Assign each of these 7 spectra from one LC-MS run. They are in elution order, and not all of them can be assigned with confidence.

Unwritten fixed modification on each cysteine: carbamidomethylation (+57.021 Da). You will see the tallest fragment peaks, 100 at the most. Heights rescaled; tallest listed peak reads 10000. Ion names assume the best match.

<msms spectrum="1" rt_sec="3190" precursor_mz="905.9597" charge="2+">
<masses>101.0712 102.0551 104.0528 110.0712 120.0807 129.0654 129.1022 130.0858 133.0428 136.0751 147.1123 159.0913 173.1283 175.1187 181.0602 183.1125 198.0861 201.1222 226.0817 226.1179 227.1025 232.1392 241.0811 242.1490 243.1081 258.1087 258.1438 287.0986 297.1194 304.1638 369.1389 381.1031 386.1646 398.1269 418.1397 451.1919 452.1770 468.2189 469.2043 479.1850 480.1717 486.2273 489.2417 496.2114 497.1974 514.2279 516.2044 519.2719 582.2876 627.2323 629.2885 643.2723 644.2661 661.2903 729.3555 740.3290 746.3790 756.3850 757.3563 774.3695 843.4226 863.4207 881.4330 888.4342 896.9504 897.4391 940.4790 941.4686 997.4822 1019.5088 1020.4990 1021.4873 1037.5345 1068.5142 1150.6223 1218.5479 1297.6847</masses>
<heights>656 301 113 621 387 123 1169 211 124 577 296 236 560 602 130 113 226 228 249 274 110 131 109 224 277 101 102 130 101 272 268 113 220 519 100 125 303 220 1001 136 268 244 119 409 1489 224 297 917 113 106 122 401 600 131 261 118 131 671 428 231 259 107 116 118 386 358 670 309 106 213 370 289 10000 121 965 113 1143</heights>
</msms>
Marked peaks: 175.1187: y1 +R, 304.1638: y2 +E, 489.2417: y4 +AN, 756.3850: y7 +PAV, 843.4226: y8 +S, 940.4790: y9 +P, 1037.5345: y10 +P, 519.2719: y10++, 1150.6223: y11 +L, 1297.6847: y12 +F, 243.1081: b2 +QN, 514.2279: b5 +N[+0.9840]GV, 661.2903: b6 +F, 774.3695: b7 +L, 1019.5088: y10-H2O, 1020.4990: y10-NH3, 226.0817: b2-NH3, 398.1269: b4-NH3, 496.2114: b5-H2O, 497.1974: b5-NH3, 643.2723: b6-H2O, 644.2661: b6-NH3, 757.3563: b7-NH3, 101.0712: a1, 486.2273: a5, 746.3790: a7, 896.9504: parent-H2O++, 897.4391: parent-NH3++, 242.1490: internal AVA, 287.0986: internal NN[+0.9840]G, 386.1646: internal NN[+0.9840]GV, 582.2876: internal PAVANE, 102.0551: imm E, 120.0807: imm F
First choice: QNN[+0.9840]GVFLPPSPAVANER
Confidence: very high
Runners-up: -
Molecular formula: C79H123N23O26; Residues the ladder does not order: Q1-N2, N3-V5, P11-V13, A14-N15

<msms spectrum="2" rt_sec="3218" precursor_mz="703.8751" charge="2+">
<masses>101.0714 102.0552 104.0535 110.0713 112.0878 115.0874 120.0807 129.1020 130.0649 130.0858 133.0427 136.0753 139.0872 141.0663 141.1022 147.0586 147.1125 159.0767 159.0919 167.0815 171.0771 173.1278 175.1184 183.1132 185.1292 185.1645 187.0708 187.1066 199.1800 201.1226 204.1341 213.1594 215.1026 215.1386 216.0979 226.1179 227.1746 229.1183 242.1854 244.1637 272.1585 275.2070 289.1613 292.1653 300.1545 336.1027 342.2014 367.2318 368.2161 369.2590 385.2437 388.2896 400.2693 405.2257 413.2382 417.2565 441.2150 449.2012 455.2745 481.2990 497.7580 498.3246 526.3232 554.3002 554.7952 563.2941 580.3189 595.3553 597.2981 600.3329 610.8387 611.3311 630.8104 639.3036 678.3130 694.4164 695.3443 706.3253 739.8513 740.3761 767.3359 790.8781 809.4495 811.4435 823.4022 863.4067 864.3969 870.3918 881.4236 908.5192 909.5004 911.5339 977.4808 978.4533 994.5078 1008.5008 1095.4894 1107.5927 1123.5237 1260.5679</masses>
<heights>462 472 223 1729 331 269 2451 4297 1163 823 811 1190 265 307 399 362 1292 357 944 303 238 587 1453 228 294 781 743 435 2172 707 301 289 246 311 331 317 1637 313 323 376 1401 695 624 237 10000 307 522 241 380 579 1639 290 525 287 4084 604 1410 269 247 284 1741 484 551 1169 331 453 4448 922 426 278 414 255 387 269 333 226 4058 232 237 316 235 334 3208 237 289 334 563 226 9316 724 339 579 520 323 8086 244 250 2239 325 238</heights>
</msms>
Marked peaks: 175.1184: y1 +R, 289.1613: y2 +N, 417.2565: y3 +K, 580.3189: y4 +Y, 695.3443: y5 +D, 881.4236: y6 +W, 441.2150: y6++, 994.5078: y7 +L, 497.7580: y7++, 1107.5927: y8 +I, 554.3002: y8++, 610.8387: y9++ +I, 187.0708: b2 +AD, 300.1545: b3 +I, 413.2382: b4 +I, 526.3232: b5 +L, 563.2941: y4-NH3, 678.3130: y5-NH3, 863.4067: y6-H2O, 864.3969: y6-NH3, 977.4808: y7-NH3, 159.0767: a2, 272.1585: a3, 385.2437: a4, 498.3246: a5, 199.1800: internal II-CO, 201.1226: internal DI-CO, 227.1746: internal II, 229.1183: internal DI, 292.1653: internal YK, 342.2014: internal DII, 112.0878: imm R-NH3, 136.0753: imm Y, 159.0919: imm W
First choice: ADIILWDYKNR
Confidence: very high
Runners-up: -
Molecular formula: C65H99N17O18; Residues the ladder does not order: A1-D2

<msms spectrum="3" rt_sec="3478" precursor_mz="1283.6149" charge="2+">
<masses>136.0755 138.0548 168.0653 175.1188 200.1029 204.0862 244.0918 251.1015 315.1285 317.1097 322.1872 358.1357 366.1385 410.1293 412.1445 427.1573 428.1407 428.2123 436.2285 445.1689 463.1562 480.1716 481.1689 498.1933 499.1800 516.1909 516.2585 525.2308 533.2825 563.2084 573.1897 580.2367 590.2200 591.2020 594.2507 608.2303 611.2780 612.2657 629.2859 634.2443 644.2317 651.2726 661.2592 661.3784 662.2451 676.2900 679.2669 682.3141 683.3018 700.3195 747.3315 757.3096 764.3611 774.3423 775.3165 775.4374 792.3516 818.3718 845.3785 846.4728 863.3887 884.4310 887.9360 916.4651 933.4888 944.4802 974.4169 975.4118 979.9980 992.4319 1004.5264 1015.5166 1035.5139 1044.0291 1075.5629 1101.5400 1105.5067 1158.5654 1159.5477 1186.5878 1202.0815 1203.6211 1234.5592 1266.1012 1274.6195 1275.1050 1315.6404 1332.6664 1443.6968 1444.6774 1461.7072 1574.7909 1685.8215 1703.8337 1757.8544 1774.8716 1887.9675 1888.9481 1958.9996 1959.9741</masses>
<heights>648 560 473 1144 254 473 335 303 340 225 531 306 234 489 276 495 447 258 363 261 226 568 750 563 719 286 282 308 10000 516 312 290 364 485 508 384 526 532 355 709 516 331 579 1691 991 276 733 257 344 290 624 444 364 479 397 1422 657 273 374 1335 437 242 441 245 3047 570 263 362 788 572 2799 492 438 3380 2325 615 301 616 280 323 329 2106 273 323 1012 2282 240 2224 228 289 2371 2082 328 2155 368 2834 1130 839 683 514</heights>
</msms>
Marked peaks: 175.1188: y1 +R, 322.1872: y2 +F, 436.2285: y3 +N, 533.2825: y4 +P, 661.3784: y5 +K, 933.4888: y8 +SAN, 1004.5264: y9 +A, 1075.5629: y10 +A, 1203.6211: y11 +Q, 1332.6664: y12 +E, 1461.7072: y13 +E, 1574.7909: y14 +L, 1703.8337: y15 +E, 1774.8716: y16 +A, 887.9360: y16++, 1887.9675: y17 +L, 944.4802: y17++, 1958.9996: y18 +A, 979.9980: y18++, 1015.5166: y19++ +A, 1044.0291: y20++ +G, 1101.5400: y21++ +D, 1158.5654: y22++ +N, 1202.0815: y23++ +S, 251.1015: b2 +YS, 480.1716: b4 +ND, 608.2303: b6 +GA, 679.2669: b7 +A, 792.3516: b8 +L, 863.3887: b9 +A, 992.4319: b10 +E, 1105.5067: b11 +L, 1234.5592: b12 +E, 516.2585: y4-NH3, 916.4651: y8-NH3, 1186.5878: y11-NH3, 1315.6404: y12-NH3, 1443.6968: y13-H2O, 1444.6774: y13-NH3, 1685.8215: y15-H2O, 1757.8544: y16-NH3, 1035.5139: y20-NH3++, 590.2200: b6-H2O, 591.2020: b6-NH3, 661.2592: b7-H2O, 662.2451: b7-NH3, 774.3423: b8-H2O, 845.3785: b9-H2O, 974.4169: b10-H2O, 975.4118: b10-NH3, 580.2367: a6, 651.2726: a7, 764.3611: a8, 1275.1050: parent-NH3++, 200.1029: internal QA, 244.0918: internal DGA, 315.1285: internal DGAA, 317.1097: internal SND, 358.1357: internal NDGA, 136.0755: imm Y
First choice: YSNDGAALAELEEQAASANKPNFR
Confidence: very high
Runners-up: -
Molecular formula: C109H168N32O40; Residues the ladder does not order: S17-N19

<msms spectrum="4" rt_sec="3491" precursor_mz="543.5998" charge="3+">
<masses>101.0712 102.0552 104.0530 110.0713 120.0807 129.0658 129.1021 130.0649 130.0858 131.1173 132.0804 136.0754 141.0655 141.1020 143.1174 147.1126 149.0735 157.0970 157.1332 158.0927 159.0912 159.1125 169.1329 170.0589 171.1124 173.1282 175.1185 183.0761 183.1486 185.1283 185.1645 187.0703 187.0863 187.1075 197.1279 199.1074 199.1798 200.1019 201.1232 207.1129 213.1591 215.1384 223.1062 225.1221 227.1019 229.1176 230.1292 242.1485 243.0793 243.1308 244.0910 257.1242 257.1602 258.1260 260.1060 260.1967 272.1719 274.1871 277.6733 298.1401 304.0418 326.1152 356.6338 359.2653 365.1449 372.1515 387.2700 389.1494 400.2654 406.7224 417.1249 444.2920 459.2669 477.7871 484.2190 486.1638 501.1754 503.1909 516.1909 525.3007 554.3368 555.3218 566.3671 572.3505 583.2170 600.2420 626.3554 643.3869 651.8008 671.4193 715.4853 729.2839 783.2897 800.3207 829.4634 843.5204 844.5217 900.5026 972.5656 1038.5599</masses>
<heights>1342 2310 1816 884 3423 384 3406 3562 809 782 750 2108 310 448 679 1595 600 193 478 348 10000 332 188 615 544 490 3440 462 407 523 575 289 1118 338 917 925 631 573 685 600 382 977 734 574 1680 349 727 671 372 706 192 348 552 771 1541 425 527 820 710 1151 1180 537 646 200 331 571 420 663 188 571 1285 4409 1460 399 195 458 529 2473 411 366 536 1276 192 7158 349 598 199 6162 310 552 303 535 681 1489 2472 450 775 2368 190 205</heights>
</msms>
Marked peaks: 175.1185: y1 +R, 274.1871: y2 +V, 387.2700: y3 +I, 444.2920: y4 +G, 572.3505: y5 +Q, 643.3869: y6 +A, 829.4634: y7 +W, 900.5026: y8 +A, 260.1060: b2 +MQ, 389.1494: b3 +E, 503.1909: b4 +N, 600.2420: b5 +P, 729.2839: b6 +E, 800.3207: b7 +A, 158.0927: y1-NH3, 257.1602: y2-NH3, 555.3218: y5-NH3, 626.3554: y6-NH3, 406.7224: y7-NH3++, 243.0793: b2-NH3, 486.1638: b4-NH3, 583.2170: b5-NH3, 783.2897: b7-NH3, 143.1174: internal GI-CO, 171.1124: internal GI, 185.1645: internal IV-CO, 199.1074: internal PE-CO, 200.1019: internal AQ, 213.1591: internal IV, 227.1019: internal PE, 244.0910: internal EN, 257.1242: internal AQG, 298.1401: internal PEA, 372.1515: internal QEN, 484.2190: internal PEAW, 101.0712: imm Q, 102.0552: imm E, 104.0530: imm M, 159.0912: imm W
First choice: MQENPEAWAQGIVR
Confidence: very high
Runners-up: -
Molecular formula: C70H109N21O22S; Residues the ladder does not order: M1-Q2

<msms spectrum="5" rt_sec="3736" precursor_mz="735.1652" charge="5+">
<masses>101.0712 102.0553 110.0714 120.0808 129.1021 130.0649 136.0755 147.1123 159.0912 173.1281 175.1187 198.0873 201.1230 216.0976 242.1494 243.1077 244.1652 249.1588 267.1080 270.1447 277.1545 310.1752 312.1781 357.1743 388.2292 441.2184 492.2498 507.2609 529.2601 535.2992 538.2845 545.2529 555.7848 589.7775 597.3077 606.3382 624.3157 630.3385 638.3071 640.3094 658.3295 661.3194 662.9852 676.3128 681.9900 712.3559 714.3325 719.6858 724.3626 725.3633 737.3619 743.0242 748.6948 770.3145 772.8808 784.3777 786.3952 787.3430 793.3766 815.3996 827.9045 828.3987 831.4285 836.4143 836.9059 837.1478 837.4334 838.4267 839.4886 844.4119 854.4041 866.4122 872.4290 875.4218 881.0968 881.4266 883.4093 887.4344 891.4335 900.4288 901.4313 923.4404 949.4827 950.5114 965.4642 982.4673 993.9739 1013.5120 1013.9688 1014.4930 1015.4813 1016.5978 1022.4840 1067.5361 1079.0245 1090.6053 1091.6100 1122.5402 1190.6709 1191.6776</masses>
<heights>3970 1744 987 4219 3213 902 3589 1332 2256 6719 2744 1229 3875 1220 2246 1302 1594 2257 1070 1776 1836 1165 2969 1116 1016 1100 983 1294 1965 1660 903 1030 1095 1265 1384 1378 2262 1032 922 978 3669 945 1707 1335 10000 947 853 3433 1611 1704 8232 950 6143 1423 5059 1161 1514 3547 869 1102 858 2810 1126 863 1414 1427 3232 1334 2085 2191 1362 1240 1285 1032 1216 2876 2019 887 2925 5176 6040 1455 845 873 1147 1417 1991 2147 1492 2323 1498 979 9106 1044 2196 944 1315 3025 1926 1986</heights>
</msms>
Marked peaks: 175.1187: y1 +R, 312.1781: y2 +H, 441.2184: y3 +E, 597.3077: y5 +GV, 725.3633: y6 +Q, 854.4041: y7 +E, 982.4673: y8 +Q, 555.7848: y9++ +K, 624.3157: y10++ +H, 737.3619: y12++ +PE, 772.8808: y13++ +A, 836.9059: y14++ +Q, 901.4313: y15++ +E, 965.4642: y16++ +Q, 993.9739: y17++ +G, 662.9852: y17+++, 1022.4840: y18++ +G, 681.9900: y18+++, 1079.0245: y19++ +L, 719.6858: y19+++, 1122.5402: y20++ +S, 748.6948: y20+++, 786.3952: y21+++ +L, 815.3996: y22+++ +S, 844.4119: y23+++ +S, 201.1230: b2 +LS, 529.2601: b5 +N[+0.9840]NV, 787.3430: b7 +EE, 900.4288: b8 +L, 1013.5120: b9 +L, 827.9045: y14-H2O++, 828.3987: y14-NH3++, 1013.9688: y18-NH3++, 770.3145: b7-NH3, 883.4093: b8-NH3, 173.1281: a2, 872.4290: a8, 198.0873: internal QS-H2O, 216.0976: internal QS, 242.1494: internal LQ, 243.1077: internal GGQ, 267.1080: internal EH, 101.0712: imm Q, 102.0553: imm E, 110.0714: imm H
First choice: LSN[+0.9840]NVEELLQSSLSLGGQEQAPEHKQEQGVEHR
Confidence: low
Runners-up: LSNN[+0.9840]VEELLQSSLSLGGQEQAPEHKQEQGVEHR, low

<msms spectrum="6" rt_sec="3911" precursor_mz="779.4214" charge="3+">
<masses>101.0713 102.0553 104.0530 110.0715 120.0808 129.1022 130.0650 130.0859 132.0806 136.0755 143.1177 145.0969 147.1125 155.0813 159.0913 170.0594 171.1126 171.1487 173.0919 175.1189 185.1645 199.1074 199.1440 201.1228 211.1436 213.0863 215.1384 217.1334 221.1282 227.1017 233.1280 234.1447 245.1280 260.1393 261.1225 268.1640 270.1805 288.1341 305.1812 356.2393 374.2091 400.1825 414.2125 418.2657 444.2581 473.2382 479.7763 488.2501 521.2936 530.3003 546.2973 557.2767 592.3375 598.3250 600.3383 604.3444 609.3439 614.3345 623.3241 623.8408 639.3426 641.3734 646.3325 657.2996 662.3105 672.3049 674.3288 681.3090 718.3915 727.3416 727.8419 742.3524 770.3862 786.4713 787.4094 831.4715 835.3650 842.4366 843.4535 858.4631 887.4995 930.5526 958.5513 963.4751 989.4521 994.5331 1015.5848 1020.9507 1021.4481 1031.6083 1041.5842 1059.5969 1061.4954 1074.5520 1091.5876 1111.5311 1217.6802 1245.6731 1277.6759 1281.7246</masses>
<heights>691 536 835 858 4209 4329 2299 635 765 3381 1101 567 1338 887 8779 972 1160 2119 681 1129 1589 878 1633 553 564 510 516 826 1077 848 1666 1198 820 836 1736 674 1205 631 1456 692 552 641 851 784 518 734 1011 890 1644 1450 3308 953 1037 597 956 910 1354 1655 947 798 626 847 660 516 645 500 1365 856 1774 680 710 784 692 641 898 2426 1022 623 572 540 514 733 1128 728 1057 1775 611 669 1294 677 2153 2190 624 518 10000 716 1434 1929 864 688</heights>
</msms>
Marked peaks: 147.1125: y1 +K, 234.1447: y2 +S, 305.1812: y3 +A, 418.2657: y4 +I, 604.3444: y5 +W, 718.3915: y6 +N, 831.4715: y7 +L, 994.5331: y8 +Y, 1091.5876: y9 +P, 546.2973: y9++, 1277.6759: y10 +W, 639.3426: y10++, 356.2393: b3 +AKR, 444.2581: b8++, 958.5513: b9 +A, 479.7763: b9++, 1059.5969: b10 +T, 530.3003: b10++, 1245.6731: b11 +W, 129.1022: y1-H2O, 130.0859: y1-NH3, 201.1228: y4-NH3++, 1074.5520: y9-NH3, 1041.5842: b10-H2O, 521.2936: b10-H2O++, 614.3345: b11-H2O++, 930.5526: a9, 1217.6802: a11, 143.1177: internal GI-CO, 145.0969: internal TA-CO, 155.0813: internal PG, 171.1126: internal GI, 173.0919: internal TA, 233.1280: internal PY-CO, 260.1393: internal TW-CO, 261.1225: internal PY, 268.1640: internal PGI, 288.1341: internal TW, 374.2091: internal PYL, 414.2125: internal LNW, 488.2501: internal PYLN, 674.3288: internal PYLNW, 787.4094: internal PYLNWI, 136.0755: imm Y, 159.0913: imm W
First choice: AKRPGIYTATWPYLNWIASK
Confidence: very high
Runners-up: -
Molecular formula: C112H166N28O27; Residues the ladder does not order: A1-R3, P4-T8
Likely interfering peptide: VVAVNDPFIDPEYM[+15.9949]VYMFKYDSTHGR/4 at m/z 778.12, with 175.1189: y1, 199.1440: b2, 270.1805: b3, 557.2767: y5, 672.3049: y6, 835.3650: y7, 842.4366: b8

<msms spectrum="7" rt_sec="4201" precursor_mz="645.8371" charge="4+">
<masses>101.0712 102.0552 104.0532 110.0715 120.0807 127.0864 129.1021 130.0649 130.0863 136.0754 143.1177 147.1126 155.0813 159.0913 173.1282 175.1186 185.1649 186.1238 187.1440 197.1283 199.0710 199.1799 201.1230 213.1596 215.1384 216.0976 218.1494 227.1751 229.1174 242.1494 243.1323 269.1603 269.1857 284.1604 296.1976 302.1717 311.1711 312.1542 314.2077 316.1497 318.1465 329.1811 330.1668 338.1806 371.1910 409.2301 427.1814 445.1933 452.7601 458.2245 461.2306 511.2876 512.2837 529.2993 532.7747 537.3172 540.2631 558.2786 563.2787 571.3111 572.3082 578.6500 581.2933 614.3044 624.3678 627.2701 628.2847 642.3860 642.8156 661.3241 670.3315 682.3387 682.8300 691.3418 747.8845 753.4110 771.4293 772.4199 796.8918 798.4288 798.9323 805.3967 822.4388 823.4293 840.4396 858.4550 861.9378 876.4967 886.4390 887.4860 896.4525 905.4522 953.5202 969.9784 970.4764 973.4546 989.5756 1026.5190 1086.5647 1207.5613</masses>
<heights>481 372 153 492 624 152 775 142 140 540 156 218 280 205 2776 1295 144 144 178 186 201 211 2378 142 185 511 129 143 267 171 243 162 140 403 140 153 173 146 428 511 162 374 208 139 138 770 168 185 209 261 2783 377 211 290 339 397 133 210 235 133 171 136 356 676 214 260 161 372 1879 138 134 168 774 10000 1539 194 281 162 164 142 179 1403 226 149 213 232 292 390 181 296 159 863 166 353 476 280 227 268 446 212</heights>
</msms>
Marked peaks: 175.1186: y1 +R, 409.2301: y3 +PH, 452.7601: y7++, 302.1717: y7+++, 532.7747: y8++ +C, 614.3044: y9++ +Y, 642.8156: y10++ +G, 691.3418: y11++ +P, 461.2306: y11+++, 747.8845: y12++ +L, 805.3967: y13++ +D, 861.9378: y14++ +L, 905.4522: y15++ +S, 969.9784: y16++ +E, 1026.5190: y17++ +L, 201.1230: b2 +SL, 314.2077: b3 +L, 529.2993: b5 +SQ, 642.3860: b6 +L, 771.4293: b7 +E, 858.4550: b8 +S, 1086.5647: b10 +LD, 887.4860: y7-NH3, 682.3387: y11-H2O++, 682.8300: y11-NH3++, 796.8918: y13-NH3++, 896.4525: y15-H2O++, 296.1976: b3-H2O, 511.2876: b5-H2O, 624.3678: b6-H2O, 753.4110: b7-H2O, 840.4396: b8-H2O, 953.5202: b9-H2O, 173.1282: a2, 127.0864: internal PG-CO, 155.0813: internal PG, 199.1799: internal LL-CO, 215.1384: internal LE-CO, 216.0976: internal SQ, 227.1751: internal LL, 229.1174: internal LD, 242.1494: internal QL, 243.1323: internal LE, 311.1711: internal LSQ-H2O, 312.1542: internal LES-H2O, 316.1497: internal SLD, 318.1465: internal PGY, 329.1811: internal LSQ, 330.1668: internal LES, 371.1910: internal QLE, 445.1933: internal ESLD, 458.2245: internal SQLE, 101.0712: imm Q, 102.0552: imm E, 110.0715: imm H, 136.0754: imm Y, 970.4764: y16++ 13C
First choice: SLLSQLESLDLPGYCPLREPHR
Confidence: very high
Runners-up: -
Molecular formula: C113H182N32O35S; Residues the ladder does not order: S1-L2, S4-Q5, P16-E19, P20-H21

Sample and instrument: Sample from Homo sapiens. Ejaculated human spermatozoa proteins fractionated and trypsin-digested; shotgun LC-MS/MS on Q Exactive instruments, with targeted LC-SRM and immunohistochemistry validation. Conditions of this sample: material: ejaculated spermatozoa. The proteins were cleaved with trypsin. Fragmented using HCD.